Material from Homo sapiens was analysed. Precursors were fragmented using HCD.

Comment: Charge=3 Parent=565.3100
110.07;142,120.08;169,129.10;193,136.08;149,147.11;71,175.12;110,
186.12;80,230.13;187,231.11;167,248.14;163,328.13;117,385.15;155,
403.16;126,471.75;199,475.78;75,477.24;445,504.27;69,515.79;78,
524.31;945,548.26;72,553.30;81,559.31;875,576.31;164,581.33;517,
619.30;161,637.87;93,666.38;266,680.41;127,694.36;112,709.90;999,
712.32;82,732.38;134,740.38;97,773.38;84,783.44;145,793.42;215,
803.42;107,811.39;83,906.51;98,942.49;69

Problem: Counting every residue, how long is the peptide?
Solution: 16 residues.

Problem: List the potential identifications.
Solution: {"QFSGLNPGGRPITPPR": 0.99}

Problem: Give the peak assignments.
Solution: 175.12 (y1 +R) | 680.41 (y6) | 475.78 (y9++ +GGR) | 524.31 (y10++ +P) | 581.33 (y11++ +N) | 637.87 (y12++ +L) | 666.38 (y13++ +G) | 709.90 (y14++ +S) | 783.44 (y15++ +F) | 515.79 (y10-NH3++) | 403.16 (b4-NH3) | 248.14 (a2) | 559.31 (p-H2O+++) | 120.08 (Imm-F)

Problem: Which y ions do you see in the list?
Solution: y1, y6, y9, y10, y11, y12, y13, y14 and y15.